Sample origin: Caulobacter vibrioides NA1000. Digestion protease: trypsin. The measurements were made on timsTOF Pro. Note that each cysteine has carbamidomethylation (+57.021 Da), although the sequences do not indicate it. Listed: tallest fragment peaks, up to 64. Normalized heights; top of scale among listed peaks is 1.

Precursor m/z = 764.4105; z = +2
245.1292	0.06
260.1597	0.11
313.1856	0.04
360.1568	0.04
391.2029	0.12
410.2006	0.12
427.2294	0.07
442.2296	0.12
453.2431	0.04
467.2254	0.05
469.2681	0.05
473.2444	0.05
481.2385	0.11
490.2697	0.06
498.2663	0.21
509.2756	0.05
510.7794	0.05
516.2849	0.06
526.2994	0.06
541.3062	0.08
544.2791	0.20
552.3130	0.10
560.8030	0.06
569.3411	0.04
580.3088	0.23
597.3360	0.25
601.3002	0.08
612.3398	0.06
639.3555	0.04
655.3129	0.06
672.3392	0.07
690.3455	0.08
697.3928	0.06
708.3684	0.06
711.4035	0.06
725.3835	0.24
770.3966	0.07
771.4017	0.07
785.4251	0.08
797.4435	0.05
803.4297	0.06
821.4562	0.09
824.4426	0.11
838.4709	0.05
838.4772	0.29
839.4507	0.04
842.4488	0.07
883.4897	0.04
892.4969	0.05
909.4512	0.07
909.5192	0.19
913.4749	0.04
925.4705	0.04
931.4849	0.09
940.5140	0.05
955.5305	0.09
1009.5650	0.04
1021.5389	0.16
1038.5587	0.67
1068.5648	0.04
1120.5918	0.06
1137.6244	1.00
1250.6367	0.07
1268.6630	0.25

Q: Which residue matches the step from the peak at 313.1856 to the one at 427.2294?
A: That is a gap of 114.0438, so it matches asparagine (N) (residue mass 114.0429).

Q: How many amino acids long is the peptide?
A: 16 amino acid residues.

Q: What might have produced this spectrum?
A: GAALNAVQIAEVMLGA [firm]

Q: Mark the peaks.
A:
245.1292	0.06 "int(ML)"
260.1597	0.11 "y3"
313.1856	0.04 "b4"
360.1568	0.04 "int(EVM)"
391.2029	0.12 "y4"
410.2006	0.12 "b5-NH3"
427.2294	0.07 "b5"
442.2296	0.12 "int(QIAE)"
453.2431	0.04 "unknown"
467.2254	0.05 "unknown"
469.2681	0.05 "unknown"
473.2444	0.05 "int(EVML)"
481.2385	0.11 "b6-NH3"
490.2697	0.06 "y5"
498.2663	0.21 "b6"
509.2756	0.05 "unknown"
510.7794	0.05 "unknown"
516.2849	0.06 "unknown"
526.2994	0.06 "unknown"
541.3062	0.08 "unknown"
544.2791	0.20 "unknown"
552.3130	0.10 "unknown"
560.8030	0.06 "unknown"
569.3411	0.04 "a7"
580.3088	0.23 "b7-NH3"
597.3360	0.25 "b7"
601.3002	0.08 "y6-H2O"
612.3398	0.06 "unknown"
639.3555	0.04 "unknown"
655.3129	0.06 "unknown"
672.3392	0.07 "y7-H2O"
690.3455	0.08 "y7"
697.3928	0.06 "unknown"
708.3684	0.06 "b8-NH3"
711.4035	0.06 "unknown"
725.3835	0.24 "b8"
770.3966	0.07 "unknown"
771.4017	0.07 "unknown"
785.4251	0.08 "y8-H2O"
797.4435	0.05 "unknown"
803.4297	0.06 "y8"
821.4562	0.09 "b9-NH3"
824.4426	0.11 "unknown"
838.4709	0.05 "unknown"
838.4772	0.29 "b9"
839.4507	0.04 "unknown"
842.4488	0.07 "unknown"
883.4897	0.04 "unknown"
892.4969	0.05 "b10-NH3"
909.4512	0.07 "unknown"
909.5192	0.19 "b10"
913.4749	0.04 "y9-H2O"
925.4705	0.04 "unknown"
931.4849	0.09 "y9"
940.5140	0.05 "unknown"
955.5305	0.09 "unknown"
1009.5650	0.04 "unknown"
1021.5389	0.16 "b11-NH3"
1038.5587	0.67 "b11"
1068.5648	0.04 "unknown"
1120.5918	0.06 "b12-NH3"
1137.6244	1.00 "b12"
1250.6367	0.07 "b13-H2O"
1268.6630	0.25 "b13"

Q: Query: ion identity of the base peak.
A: Peak at m/z 1137.6244, assigned b12: the first 12 residues (GAALNAVQIAEV), charge 1+.